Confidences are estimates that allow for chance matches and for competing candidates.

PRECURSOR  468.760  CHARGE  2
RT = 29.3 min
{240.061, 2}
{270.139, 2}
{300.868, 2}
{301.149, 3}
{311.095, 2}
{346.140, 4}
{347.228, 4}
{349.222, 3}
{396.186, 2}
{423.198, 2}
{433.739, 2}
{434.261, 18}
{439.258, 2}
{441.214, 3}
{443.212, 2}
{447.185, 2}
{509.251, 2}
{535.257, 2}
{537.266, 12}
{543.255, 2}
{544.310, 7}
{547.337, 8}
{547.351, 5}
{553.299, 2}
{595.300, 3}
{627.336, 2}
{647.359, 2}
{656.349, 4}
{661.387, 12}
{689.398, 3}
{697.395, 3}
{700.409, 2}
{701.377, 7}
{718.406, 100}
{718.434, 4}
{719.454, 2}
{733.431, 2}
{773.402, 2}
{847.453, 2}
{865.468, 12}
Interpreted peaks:
347.228  y(3)
434.261  y(4)
547.351  y(5)
661.387  y(6)
718.406  y(7)
865.468  y(8)
701.377  y(7)-NH3
Call: AFGNLSSLK (prob. 99%)
Elemental formula: C42H69N11O13
Calculated mass: 935.5076 Da
Explained intensity: 61%
Species: Caulobacter vibrioides
Measured neutral mass: 935.505 Da
Termini: one end was not made by the enzyme
Stretches of unproven order: S7-K9

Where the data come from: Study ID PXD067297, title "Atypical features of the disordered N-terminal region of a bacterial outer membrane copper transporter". The sample analysed here came from Caulobacter vibrioides NA1000. Protease for the digest: trypsin. The instrument was timsTOF Pro.